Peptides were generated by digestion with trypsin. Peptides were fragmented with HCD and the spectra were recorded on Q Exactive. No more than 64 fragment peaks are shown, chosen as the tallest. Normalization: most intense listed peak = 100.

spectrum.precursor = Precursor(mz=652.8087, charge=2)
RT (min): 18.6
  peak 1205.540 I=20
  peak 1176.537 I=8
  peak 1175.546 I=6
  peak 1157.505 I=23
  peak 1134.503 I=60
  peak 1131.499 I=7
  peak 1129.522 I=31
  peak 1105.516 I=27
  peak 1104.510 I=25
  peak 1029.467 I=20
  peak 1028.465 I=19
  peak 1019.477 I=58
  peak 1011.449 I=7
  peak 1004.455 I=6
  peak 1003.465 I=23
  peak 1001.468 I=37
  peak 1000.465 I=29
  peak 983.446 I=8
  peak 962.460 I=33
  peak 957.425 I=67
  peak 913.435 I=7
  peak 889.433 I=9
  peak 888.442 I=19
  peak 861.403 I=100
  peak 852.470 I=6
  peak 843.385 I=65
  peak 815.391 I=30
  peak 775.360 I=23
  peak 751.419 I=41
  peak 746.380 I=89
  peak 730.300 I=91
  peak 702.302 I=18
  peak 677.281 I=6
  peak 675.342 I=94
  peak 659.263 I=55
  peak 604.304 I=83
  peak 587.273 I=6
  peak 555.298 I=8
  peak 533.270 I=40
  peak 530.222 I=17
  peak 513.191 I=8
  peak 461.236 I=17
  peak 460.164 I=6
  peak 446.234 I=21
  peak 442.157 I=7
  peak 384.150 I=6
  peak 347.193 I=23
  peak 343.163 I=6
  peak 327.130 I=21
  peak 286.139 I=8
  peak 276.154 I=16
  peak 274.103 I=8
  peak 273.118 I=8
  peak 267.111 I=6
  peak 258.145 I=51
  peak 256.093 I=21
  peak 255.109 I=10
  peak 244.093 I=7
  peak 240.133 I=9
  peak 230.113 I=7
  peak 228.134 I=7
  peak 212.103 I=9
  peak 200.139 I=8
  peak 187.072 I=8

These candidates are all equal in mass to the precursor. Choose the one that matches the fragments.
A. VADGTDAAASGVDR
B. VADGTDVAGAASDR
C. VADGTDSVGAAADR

Choice A, VADGTDAAASGVDR.

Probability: 99%
Assignments: AD internal at 187.072; AAS-H2O internal at 212.103; AAS internal at 230.113; ADG internal at 244.093; DGT-H2O internal at 256.093; a3 at 258.145; y2-NH3 at 273.118; DGT internal at 274.103; b3 at 286.139; b4 at 343.163; y4 at 446.234; y5 at 533.270; y6-NH3 at 587.273; y6 at 604.304; y7 at 675.342; y8 at 746.380; y9-H2O at 843.385; y9 at 861.403; y10 at 962.460; y11-H2O at 1001.468; y11 at 1019.477; y12 at 1134.503; y13 at 1205.540